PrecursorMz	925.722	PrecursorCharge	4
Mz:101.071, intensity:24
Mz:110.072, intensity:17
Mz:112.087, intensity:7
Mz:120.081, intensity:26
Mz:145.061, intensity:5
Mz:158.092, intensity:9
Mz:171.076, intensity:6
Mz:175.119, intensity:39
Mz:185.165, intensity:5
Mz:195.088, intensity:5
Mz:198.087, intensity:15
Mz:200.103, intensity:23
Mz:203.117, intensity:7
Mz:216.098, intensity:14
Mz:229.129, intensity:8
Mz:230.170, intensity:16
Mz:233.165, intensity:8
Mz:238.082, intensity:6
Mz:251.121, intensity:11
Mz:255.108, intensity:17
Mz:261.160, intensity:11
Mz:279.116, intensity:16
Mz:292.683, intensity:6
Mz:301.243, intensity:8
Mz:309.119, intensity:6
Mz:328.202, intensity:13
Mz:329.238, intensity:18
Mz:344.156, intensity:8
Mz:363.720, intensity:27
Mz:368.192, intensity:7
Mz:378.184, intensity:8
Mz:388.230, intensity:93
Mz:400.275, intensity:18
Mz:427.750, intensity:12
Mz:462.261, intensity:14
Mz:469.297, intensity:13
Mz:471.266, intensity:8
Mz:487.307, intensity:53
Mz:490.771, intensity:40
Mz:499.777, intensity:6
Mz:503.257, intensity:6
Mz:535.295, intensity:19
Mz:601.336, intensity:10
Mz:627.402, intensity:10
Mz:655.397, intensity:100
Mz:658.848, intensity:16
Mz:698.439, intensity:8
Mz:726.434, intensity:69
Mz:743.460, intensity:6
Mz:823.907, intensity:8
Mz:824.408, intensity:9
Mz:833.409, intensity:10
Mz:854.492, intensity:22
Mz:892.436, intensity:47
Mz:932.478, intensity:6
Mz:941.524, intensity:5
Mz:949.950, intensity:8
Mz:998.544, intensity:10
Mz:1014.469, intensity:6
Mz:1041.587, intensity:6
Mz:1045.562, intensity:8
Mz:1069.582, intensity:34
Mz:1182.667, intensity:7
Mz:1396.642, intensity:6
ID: [TMT6plex]-VASPAAQSGAIFMVIEN[Deamidated]HGASDDRLVSAATDAAAR (0.95)
PTMs: a TMT 6/10/11-plex tag on the N-terminus and deamidation on N17; Monoisotopic mass: 3698.8525 Da; Matched intensity: 81%; From protein: Copper chaperone PCu(A)C (D1114_16400, A0AAX1UHT2); Taxon: Cereibacter sphaeroides; Observed mass: 3698.859 Da; Order taken from the database: P4-A5, F12-I15, G19-D22, S27-T30
Labelled peaks: 175.119 -> y1, 388.230 -> y4, 503.257 -> y5, 833.409 -> y9, 932.478 -> y10, 1045.562 -> y11, 601.336 -> y12^2, 658.848 -> y13^2, 823.907 -> y17^2, 892.436 -> y18^2, 949.950 -> y19^2, 1014.469 -> y20^2, 329.238 -> b1, 400.275 -> b2, 487.307 -> b3, 655.397 -> b5, 726.434 -> b6, 854.492 -> b7, 941.524 -> b8, 998.544 -> b9, 1069.582 -> b10, 1182.667 -> b11, 158.092 -> y1-17, 229.129 -> y2-17, 469.297 -> b3-18, 301.243 -> a1, 627.402 -> a5, 698.439 -> a6, 1041.587 -> a10, 145.061 -> internal SG, 195.088 -> internal HG, 198.087 -> internal QS-18, 200.103 -> internal AQ, 216.098 -> internal QS, 233.165 -> internal IF-28, 251.121 -> internal FM-28, 261.160 -> internal IF, 279.116 -> internal FM, 344.156 -> internal AQSG, 368.192 -> internal PAAQ, 378.184 -> internal FMV, 101.071 -> immonium Q, 110.072 -> immonium H, 112.087 -> immonium R-17, 120.081 -> immonium F, 230.170 -> cleaved tag, 824.408 -> y17^2+i

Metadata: Sample origin: Cereibacter sphaeroides. Enzymatic digestion was performed using trypsin. These spectra were measured on Q Exactive.